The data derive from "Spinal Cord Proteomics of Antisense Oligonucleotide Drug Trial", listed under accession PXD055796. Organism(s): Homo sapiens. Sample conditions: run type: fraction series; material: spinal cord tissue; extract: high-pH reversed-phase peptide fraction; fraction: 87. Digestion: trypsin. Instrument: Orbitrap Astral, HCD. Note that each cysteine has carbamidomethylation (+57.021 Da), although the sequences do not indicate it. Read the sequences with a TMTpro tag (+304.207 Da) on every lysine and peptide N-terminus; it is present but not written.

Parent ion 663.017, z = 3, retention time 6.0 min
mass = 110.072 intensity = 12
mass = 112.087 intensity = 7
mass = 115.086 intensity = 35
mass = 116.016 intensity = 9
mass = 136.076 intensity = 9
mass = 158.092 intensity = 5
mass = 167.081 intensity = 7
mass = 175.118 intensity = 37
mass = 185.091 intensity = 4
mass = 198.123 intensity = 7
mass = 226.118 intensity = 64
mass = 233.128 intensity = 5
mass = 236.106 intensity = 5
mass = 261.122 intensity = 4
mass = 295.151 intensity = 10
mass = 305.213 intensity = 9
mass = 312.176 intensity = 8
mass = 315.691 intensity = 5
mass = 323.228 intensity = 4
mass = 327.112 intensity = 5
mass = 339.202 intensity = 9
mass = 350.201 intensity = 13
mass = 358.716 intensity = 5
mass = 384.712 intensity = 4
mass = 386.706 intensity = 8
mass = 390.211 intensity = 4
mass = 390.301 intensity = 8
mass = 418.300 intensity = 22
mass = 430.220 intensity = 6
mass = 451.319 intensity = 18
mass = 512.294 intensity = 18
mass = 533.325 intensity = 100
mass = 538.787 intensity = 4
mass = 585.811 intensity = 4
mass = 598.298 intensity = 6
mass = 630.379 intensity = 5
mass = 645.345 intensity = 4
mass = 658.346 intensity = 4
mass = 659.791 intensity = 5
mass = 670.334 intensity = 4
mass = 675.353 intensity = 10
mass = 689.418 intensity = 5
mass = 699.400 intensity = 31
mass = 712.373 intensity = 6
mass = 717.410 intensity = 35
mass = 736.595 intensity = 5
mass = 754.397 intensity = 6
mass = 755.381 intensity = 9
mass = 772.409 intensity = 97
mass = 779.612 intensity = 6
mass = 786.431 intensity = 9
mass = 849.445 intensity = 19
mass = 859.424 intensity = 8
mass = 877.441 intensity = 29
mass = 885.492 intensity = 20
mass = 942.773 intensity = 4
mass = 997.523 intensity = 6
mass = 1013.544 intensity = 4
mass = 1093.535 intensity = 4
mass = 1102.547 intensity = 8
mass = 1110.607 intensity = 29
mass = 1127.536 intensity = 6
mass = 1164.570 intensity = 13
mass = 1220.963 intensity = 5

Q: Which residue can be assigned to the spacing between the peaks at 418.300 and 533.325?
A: The two peaks differ by 115.025; this matches aspartate (D), residue mass 115.027.

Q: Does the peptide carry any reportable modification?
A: Negative.

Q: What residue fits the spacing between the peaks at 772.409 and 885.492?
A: A gap of 113.083 fits leucine or isoleucine (L/I), residue mass 113.084.

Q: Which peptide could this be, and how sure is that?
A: IDPSCPQLPYTVHR (0.99)

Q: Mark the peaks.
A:
175.118 → y1 +R
312.176 → y2 +H
512.294 → y4 +TV
675.353 → y5 +Y
772.409 → y6 +P
386.706 → y6(2+)
885.492 → y7 +L
1013.544 → y8 +Q
1110.607 → y9 +P
418.300 → b1 +I
533.325 → b2 +D
630.379 → b3 +P
717.410 → b4 +S
877.441 → b5 +C
1102.547 → b7 +PQ
158.092 → y1-NH3
295.151 → y2-NH3
754.397 → y6-H2O
755.381 → y6-NH3
670.334 → y11-H2O(2+)
699.400 → b4-H2O
859.424 → b5-H2O
390.301 → a1
689.418 → a4
849.445 → a5
167.081 → PS-H2O internal
185.091 → PS internal
198.123 → PQ-CO internal
226.118 → PQ internal
233.128 → PY-CO internal
261.122 → PY internal
339.202 → PQL internal
598.298 → PYTVH internal
110.072 → imm H
112.087 → imm R-NH3
136.076 → imm Y
305.213 → cleaved tag

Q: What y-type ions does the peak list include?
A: y1, y2, y4, y5, y6, y7, y8 and y9.

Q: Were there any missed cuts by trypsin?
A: No site was missed.